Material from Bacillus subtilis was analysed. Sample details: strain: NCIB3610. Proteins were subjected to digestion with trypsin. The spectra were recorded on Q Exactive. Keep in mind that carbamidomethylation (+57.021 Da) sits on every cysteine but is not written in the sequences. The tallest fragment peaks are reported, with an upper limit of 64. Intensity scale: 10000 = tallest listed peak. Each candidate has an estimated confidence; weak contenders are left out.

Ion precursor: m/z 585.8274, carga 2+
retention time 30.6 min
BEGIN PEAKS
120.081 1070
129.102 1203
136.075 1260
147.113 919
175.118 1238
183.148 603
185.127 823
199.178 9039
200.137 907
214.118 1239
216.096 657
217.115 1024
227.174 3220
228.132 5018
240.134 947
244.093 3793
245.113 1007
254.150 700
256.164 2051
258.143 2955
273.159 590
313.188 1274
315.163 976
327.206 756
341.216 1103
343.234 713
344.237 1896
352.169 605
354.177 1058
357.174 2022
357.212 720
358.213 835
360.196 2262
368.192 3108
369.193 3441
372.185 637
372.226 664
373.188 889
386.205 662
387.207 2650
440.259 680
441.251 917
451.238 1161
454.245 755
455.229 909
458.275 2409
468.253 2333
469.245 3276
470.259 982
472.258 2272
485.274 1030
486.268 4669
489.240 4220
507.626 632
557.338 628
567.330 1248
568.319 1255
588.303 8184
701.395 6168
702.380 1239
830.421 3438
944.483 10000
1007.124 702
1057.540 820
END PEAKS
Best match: LLNEIVENAR
Match confidence: 0.99
Calculated mass: 1169.6404 Da; Precursor error: -0.2 ppm; Intensity explained: 42%; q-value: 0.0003
Ion assignments:
BEGIN PEAKS
120.081 1070 ?
129.102 1203 ?
136.075 1260 ?
147.113 919 ?
175.118 1238 y1
183.148 603 ?
185.127 823 ?
199.178 9039 a2
200.137 907 ?
214.118 1239 ?
216.096 657 ?
217.115 1024 ?
227.174 3220 b2
228.132 5018 ?
240.134 947 ?
244.093 3793 ?
245.113 1007 ?
254.150 700 ?
256.164 2051 ?
258.143 2955 ?
273.159 590 ?
313.188 1274 ?
315.163 976 ?
327.206 756 ?
341.216 1103 b3
343.234 713 ?
344.237 1896 ?
352.169 605 ?
354.177 1058 ?
357.174 2022 int(LNE)
357.212 720 ?
358.213 835 ?
360.196 2262 y3
368.192 3108 ?
369.193 3441 ?
372.185 637 ?
372.226 664 ?
373.188 889 ?
386.205 662 ?
387.207 2650 ?
440.259 680 ?
441.251 917 ?
451.238 1161 ?
454.245 755 ?
455.229 909 ?
458.275 2409 ?
468.253 2333 ?
469.245 3276 ?
470.259 982 b4
472.258 2272 ?
485.274 1030 ?
486.268 4669 ?
489.240 4220 y4
507.626 632 ?
557.338 628 ?
567.330 1248 ?
568.319 1255 ?
588.303 8184 y5
701.395 6168 y6
702.380 1239 ?
830.421 3438 y7
944.483 10000 y8
1007.124 702 ?
1057.540 820 y9
END PEAKS